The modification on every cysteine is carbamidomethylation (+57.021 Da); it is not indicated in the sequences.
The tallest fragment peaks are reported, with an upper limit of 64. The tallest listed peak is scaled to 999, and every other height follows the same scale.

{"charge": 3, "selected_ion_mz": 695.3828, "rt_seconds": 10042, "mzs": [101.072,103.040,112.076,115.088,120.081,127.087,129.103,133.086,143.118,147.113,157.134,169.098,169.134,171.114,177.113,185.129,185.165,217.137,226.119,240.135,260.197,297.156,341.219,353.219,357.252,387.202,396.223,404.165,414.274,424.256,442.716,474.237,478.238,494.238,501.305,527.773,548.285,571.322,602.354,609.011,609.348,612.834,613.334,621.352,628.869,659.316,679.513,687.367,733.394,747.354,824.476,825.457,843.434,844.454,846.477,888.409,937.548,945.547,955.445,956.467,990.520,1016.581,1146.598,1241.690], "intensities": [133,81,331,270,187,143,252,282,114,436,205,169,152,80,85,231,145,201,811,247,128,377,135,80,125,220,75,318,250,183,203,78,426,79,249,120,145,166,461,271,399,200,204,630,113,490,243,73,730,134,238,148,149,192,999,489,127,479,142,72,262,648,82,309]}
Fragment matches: imm. Q = 101.072; imm. F = 120.081; y1-H2O = 129.103; int AV-CO = 143.118; y1 = 147.113; a2 = 157.134; int AP = 169.098; int AV = 171.114; b2 = 185.129; int QP = 226.119; int APA = 240.135; y2 = 260.197; int PQA = 297.156; b4 = 353.219; y3 = 357.252; int PAAF = 387.202; int PQAV = 396.223; y4 = 414.274; b5 = 424.256; int PAAFS = 474.237; y5 = 501.305; b6 = 571.322; y6 = 602.354; y12-NH3^2 = 612.834; y12-NH3^2+i = 613.334; y12^2 = 621.352; y7 = 733.394; b9 = 843.434; y8 = 846.477; y9 = 945.547; y10 = 1016.581; y12 = 1241.690
Assignment: IAPAAFSGQPQAVIMTSGPLK
Confidence in the match: 0.99
PTMs: none
Theoretical neutral mass: 2083.1136 Da
Precursor mass error: +6.2 ppm
Intensity explained: 59%
Bonds covered: 15 of 20
Organism: Homo sapiens
Measured neutral mass: 2083.127 Da

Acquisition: The analysed material came from Homo sapiens. The sample: material: colorectal tissue, microdissected cells (FFPE); clinical group: cancer. The sample was digested using trypsin. The peptide ions were fragmented by HCD.